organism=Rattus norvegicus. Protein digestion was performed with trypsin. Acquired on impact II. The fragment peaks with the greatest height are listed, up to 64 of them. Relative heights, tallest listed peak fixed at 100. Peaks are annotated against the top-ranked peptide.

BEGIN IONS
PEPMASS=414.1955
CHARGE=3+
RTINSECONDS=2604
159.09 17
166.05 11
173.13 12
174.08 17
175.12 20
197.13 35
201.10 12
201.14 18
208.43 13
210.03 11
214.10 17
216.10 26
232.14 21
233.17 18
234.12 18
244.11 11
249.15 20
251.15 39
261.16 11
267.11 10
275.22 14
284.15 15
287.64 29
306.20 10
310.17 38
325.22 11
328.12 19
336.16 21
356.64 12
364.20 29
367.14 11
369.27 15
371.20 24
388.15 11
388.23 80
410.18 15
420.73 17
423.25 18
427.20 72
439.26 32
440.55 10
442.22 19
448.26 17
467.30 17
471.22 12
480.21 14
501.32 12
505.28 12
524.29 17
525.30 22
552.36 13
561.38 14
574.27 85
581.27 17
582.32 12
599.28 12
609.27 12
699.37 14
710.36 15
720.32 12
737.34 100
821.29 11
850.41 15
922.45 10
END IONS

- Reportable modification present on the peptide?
  No modifications to list.

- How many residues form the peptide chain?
  9 amino acid residues.

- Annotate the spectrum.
  y1 = 175.12 | y3 = 427.20 | y3(2+) = 214.10 | y4 = 574.27 | y4(2+) = 287.64 | y5 = 737.34 | y6 = 850.41 | y3-NH3 = 410.18 | y5-NH3 = 720.32 | a2 = 216.10

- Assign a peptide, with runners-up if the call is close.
  ENFIYFHDR
How sure: 95%

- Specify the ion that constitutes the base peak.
  Ion: y5. m/z: 737.34. Corresponds to the last 5 residues (YFHDR), charge 1+.

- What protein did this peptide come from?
  Long-chain fatty acid transport protein 2 (Slc27a2, P97524), residues 472 to 480; the same sequence is also encoded elsewhere (other genes: 1).

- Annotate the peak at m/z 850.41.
  The identity of the m/z 850.41 peak is y6: the last 6 residues (IYFHDR), charge 1+.